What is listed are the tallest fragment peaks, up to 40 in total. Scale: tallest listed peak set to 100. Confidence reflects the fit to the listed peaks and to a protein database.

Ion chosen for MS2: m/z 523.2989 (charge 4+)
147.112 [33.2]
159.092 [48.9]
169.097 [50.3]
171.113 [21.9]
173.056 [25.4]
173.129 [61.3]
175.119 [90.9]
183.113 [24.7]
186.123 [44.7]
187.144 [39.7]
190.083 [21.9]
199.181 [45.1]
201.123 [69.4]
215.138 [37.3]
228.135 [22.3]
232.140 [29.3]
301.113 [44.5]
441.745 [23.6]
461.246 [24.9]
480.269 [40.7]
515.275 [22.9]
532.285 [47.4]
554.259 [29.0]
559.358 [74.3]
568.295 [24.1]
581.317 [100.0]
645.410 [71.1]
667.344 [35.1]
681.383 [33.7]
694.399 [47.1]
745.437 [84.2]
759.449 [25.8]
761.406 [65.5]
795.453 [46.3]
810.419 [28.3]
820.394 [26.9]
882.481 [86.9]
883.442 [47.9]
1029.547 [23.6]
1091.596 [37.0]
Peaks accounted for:
y1 +R 175.119
y5 568.295
y6 +I 681.383
y7 +E 810.419
y10 +PAL 1091.596
b1 +[Carbamidomethyl]-K 186.123
b4-H2O^2+ 228.135
Candidate: [Carbamidomethyl]-KISSVQSIVPALEIANAHR
Match confidence: 35%
Close rivals: nothing close

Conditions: organism=Mus musculus. Conditions of this sample: strain: NOD; material: pancreatic islets. Digestion of the proteins employed trypsin. The mass spectrometer used for acquisition was timsTOF. Peaks come from MaxQuant's processed lists, in which most multiply charged fragments are given as 1+.